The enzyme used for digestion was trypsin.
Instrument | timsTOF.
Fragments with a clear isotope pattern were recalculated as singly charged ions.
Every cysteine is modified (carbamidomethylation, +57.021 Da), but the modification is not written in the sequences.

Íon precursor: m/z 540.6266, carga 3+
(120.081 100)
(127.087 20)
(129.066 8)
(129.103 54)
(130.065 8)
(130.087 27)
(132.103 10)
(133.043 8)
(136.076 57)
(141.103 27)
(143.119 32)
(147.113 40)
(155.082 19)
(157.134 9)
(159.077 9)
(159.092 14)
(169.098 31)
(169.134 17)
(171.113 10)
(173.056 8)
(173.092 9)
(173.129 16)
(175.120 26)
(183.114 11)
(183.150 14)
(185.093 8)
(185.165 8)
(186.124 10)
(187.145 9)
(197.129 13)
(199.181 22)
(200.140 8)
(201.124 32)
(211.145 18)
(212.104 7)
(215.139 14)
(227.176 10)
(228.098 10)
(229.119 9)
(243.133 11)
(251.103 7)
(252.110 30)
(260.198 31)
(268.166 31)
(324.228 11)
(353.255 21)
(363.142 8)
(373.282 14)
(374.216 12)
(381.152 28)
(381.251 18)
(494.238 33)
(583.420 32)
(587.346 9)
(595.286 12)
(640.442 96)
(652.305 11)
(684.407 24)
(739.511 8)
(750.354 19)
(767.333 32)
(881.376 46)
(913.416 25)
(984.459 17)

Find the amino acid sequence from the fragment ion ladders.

The precursor is at m/z 540.6266, its charge is 3+, and its neutral mass is 1618.858 Da.

y ions, from the C-terminus, starting at water plus a proton (19.018):
y1 147.113: +128.095 = K
y2 260.198: +113.085 = L/I
y3 373.282: +113.084 = L/I
y5 583.420: +210.138 = a gap, perhaps L/I + P
y6 640.442: +57.022 = G
y7 739.511: +99.069 = V
From the final y ion to the full peptide (MH+): 880.35 = a stretch of undetermined residues

b series, reading in from the N-terminus, initial value a proton (1.007):
b2 252.110: +251.103 = a gap, perhaps H + N
b3 381.152: +129.042 = E
b4 494.238: +113.086 = L/I
b5 595.286: +101.048 = T
b6 652.305: +57.019 = G
b7 767.333: +115.028 = D
b8 881.376: +114.043 = N

Putting the steps together: [gap 251.103]ELTGDNVG[gap 210.138]LLK. This is not a full sequence. Read L as L or I.

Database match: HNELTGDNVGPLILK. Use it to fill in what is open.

HN weighs 251.102, for the gap of 251.103.
PL weighs 210.137, for the gap of 210.138.
Total: 1618.868 Da calculated, 1618.858 Da from the precursor.

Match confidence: 0.90
Peak identities: 147.113 is y1; 260.198 is y2; 373.282 is y3; 187.145 is y3++; 583.420 is y5; 640.442 is y6; 739.511 is y7; 252.110 is b2; 381.152 is b3; 494.238 is b4; 595.286 is b5; 652.305 is b6; 767.333 is b7; 881.376 is b8; 129.103 is y1-H2O; 130.087 is y1-NH3; 363.142 is b3-H2O; 268.166 is internal-GPL; 324.228 is internal-PLI; 381.251 is internal-GPLI